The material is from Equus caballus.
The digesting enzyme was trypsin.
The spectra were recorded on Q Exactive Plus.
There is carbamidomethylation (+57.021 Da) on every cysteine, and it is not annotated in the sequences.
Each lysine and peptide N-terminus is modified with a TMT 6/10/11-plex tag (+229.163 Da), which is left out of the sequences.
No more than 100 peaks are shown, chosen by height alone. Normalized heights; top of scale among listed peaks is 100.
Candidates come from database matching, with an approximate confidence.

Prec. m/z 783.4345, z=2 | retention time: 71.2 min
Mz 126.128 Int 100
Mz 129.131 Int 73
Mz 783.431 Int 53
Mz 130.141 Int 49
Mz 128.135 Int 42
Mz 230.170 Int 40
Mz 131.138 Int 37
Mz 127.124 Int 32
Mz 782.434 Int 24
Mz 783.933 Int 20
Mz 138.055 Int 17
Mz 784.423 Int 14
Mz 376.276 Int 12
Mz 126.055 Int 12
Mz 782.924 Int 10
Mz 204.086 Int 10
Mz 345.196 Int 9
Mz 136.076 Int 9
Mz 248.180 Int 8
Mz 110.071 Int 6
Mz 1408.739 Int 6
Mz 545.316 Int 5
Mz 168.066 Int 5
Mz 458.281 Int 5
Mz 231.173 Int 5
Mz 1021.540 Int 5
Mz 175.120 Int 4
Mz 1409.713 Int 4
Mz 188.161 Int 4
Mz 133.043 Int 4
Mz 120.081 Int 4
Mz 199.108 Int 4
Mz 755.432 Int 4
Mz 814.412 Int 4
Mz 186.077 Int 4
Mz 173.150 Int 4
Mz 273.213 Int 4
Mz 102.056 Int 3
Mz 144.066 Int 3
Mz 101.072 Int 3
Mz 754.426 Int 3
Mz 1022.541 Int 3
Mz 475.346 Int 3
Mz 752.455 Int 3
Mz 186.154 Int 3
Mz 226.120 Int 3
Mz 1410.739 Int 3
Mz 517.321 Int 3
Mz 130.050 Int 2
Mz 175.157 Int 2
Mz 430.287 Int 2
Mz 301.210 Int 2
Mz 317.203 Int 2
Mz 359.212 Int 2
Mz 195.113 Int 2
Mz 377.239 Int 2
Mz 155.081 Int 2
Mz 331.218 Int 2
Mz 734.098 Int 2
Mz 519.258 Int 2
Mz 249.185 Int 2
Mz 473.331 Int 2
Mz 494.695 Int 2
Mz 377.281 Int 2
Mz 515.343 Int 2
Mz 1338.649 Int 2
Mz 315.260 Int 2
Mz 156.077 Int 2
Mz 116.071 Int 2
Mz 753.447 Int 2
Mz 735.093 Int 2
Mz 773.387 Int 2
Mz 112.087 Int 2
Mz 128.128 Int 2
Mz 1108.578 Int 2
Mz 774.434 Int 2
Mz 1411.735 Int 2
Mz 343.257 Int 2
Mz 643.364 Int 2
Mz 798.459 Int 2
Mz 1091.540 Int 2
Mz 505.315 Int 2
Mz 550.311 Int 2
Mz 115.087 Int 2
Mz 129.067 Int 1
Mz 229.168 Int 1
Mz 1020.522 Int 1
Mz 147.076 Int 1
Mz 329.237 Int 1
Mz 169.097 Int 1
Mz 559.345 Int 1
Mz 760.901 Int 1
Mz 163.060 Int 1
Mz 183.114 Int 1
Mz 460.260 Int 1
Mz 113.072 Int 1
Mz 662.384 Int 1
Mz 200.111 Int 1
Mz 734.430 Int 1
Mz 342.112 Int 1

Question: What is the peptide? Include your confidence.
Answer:
1) DLSPGDYNVK | 98%

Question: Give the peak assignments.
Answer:
376.276: y1
475.346: y2
752.455: y4
1021.540: y7
1108.578: y8
345.196: b1
458.281: b2
545.316: b3
814.412: b6
1091.540: b8
317.203: a1
430.287: a2
517.321: a3
774.434: p-H2O++
783.431: p++
136.076: imm Y
230.170: tag ion
126.128: tag reporter
127.124: tag reporter
128.128: tag reporter
128.135: tag reporter
129.131: tag reporter
130.141: tag reporter
131.138: tag reporter
231.173: tag ion isotope
377.281: y1 isotope
783.933: p++ isotope
1022.541: y7 isotope

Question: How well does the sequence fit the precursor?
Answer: Compared with the calculated m/z (783.4324), the error amounts to +2.7 ppm.

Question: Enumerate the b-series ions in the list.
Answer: b1, b2, b3, b6 and b8.